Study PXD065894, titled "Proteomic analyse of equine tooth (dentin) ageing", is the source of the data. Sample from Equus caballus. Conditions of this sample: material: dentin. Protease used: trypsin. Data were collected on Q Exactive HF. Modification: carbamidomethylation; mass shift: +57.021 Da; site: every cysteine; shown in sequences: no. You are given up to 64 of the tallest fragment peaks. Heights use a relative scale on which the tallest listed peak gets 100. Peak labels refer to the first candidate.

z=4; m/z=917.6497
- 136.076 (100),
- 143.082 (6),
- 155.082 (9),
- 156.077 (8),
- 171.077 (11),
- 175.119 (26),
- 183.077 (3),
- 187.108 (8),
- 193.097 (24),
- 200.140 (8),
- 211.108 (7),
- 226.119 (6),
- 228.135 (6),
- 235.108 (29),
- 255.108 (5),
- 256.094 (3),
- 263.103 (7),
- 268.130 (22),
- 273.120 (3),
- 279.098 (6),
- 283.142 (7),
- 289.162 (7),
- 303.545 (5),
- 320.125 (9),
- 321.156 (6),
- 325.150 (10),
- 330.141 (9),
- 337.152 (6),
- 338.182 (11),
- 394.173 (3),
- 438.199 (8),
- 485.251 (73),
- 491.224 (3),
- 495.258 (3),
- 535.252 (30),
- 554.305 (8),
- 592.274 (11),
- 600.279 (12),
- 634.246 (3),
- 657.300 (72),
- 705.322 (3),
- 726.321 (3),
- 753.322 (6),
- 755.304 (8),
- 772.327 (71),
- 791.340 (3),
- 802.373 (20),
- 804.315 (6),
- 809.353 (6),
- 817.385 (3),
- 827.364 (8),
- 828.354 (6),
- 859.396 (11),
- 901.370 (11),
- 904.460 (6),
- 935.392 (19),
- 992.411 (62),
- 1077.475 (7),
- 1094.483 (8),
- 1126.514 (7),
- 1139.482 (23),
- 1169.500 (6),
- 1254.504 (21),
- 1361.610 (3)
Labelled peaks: 175.119 -> y1 | 338.182 -> y2 | 485.251 -> y3 | 600.279 -> y4 | 657.300 -> y5 | 772.327 -> y6 | 935.392 -> y7 | 992.411 -> y8 | 1139.482 -> y9 | 1254.504 -> y10 | 273.120 -> b3 | 330.141 -> b4 | 827.364 -> b10 | 1094.483 -> b13 | 1361.610 -> b16 | 321.156 -> y2-NH3 | 755.304 -> y6-NH3 | 255.108 -> b3-H2O | 256.094 -> b3-NH3 | 753.322 -> b9-NH3 | 809.353 -> b10-H2O | 143.082 -> int(P(ox)G-CO) | 155.082 -> int(GP) | 171.077 -> int(P(ox)G) | 211.108 -> int(PP(ox)) | 226.119 -> int(GPA) | 235.108 -> int(DF-CO) | 263.103 -> int(DF) | 268.130 -> int(GPP(ox)) | 279.098 -> int(YD) | 283.142 -> int(QGP) | 320.125 -> int(DFG) | 325.150 -> int(GPP(ox)G) | 438.199 -> int(P(ox)GP(ox)PG) | 535.252 -> int(PP(ox)GP(ox)PG) | 136.076 -> immonium Y
Possible sequences: {"GSQGSQGPAGPP(ox)GP(ox)PGPP(ox)GPP(ox)GPSGGGYDFGYDGDFYR": "15%", "GSQGSQGPAGPP(ox)GPP(ox)GPP(ox)GP(ox)PGPSGGGYDFGYDGDFYR": "15%", "none of these": "70%"}
These differ only in where the modification sits.